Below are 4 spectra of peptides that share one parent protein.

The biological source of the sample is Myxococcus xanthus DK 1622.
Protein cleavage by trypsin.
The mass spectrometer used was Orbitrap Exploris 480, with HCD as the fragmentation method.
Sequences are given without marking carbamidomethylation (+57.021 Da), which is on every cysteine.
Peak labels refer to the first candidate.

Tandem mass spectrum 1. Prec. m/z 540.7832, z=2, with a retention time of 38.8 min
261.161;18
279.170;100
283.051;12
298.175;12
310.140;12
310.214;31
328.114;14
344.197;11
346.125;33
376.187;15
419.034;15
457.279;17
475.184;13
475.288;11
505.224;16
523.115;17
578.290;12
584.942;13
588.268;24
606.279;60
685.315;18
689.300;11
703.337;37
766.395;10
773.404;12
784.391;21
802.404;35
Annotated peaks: 279.170 is y2; 606.279 is b5; 703.337 is b6; 802.404 is b7; 346.125 is internal DET; 310.214 is internal PVL; 588.268 is b5-H2O; 784.391 is b7-H2O; 685.315 is b6-H2O; 261.161 is b2; 457.279 is y4-H2O; 505.224 is b4; 376.187 is b3; 328.114 is internal DET-H2O; 298.175 is internal TPV; 475.288 is y4
Proposed peptides: {"FIDETPVLF": "99%"}

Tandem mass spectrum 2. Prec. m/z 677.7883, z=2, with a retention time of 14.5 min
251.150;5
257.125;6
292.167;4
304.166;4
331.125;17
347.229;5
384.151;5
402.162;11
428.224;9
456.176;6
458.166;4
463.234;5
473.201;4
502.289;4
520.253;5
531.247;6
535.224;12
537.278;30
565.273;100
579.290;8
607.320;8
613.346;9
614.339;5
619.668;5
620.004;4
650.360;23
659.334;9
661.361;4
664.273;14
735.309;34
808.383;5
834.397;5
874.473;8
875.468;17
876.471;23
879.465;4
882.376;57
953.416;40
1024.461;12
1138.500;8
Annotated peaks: 882.376 is y7; 953.416 is y8; 735.309 is y6; 331.125 is b3; 664.273 is y5; 1024.461 is y9; 535.224 is y4; 402.162 is b4; 1138.500 is y10; 257.125 is internal NAA; 456.176 is b5-NH3; 384.151 is b4-H2O; 473.201 is b5; 304.166 is y2
Proposed peptides: {"SENAAFAEACER": "99%"}

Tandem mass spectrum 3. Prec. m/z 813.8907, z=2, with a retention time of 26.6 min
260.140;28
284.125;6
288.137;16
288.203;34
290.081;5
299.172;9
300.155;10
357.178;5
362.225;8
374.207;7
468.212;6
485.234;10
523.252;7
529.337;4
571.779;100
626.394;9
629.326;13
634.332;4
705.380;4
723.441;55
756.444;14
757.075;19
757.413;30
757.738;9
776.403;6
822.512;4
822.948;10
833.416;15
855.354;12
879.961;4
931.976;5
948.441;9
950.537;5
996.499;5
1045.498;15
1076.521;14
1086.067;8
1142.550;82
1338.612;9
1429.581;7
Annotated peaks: 571.779 is y10(2+); 1142.550 is y10; 288.203 is y2; 1045.498 is y9; 833.416 is y7; 629.326 is y5; 485.234 is b5; 300.155 is b3; 299.172 is internal LGQ; 948.441 is y8; 523.252 is y9(2+); 468.212 is b5-NH3; 776.403 is y6; 357.178 is b4
Proposed peptides: {"GELGQPPN(deam)GFPEDLR": "99%"}

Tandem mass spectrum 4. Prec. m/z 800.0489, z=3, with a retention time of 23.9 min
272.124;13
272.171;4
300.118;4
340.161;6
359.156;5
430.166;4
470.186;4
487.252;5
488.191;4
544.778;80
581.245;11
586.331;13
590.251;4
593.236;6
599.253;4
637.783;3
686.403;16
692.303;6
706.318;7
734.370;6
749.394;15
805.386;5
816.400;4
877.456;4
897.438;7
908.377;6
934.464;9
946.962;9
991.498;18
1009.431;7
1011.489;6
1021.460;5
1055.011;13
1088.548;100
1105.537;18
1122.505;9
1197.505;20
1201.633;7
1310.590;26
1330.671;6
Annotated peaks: 1088.548 is y10; 544.778 is y10(2+); 1310.590 is b11; 1197.505 is b10; 991.498 is y9; 1105.537 is y19(2+); 749.394 is y6; 1055.011 is y18(2+); 272.124 is b3-H2O; 586.331 is y5; 946.962 is y16(2+); 934.464 is y8; 897.438 is y15(2+); 1201.633 is y11; 593.236 is internal YYHE; 1330.671 is y12; 340.161 is internal PGGQ; 734.370 is y13(2+); 1011.489 is y17(2+); 487.252 is y9-H2O(2+); 359.156 is b4-H2O; 590.251 is b10-H2O(2+); 599.253 is b10(2+); 272.171 is y2; 488.191 is b5-H2O; 877.456 is y7
Proposed peptides: {"STTSEVYYHEIPGGQYSNLRP": "99%"}

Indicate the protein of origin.
Pyruvate carboxylase (pyc, Q1D5L2).

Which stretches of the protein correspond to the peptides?
SENAAFAEACER (91-102), FIDETPVLF (454-462), STTSEVYYHEIPGGQYSNLRP (829-849), GELGQPPNGFPEDLR (936-950).

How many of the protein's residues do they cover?
5% of the sequence (57 out of 1164 residues).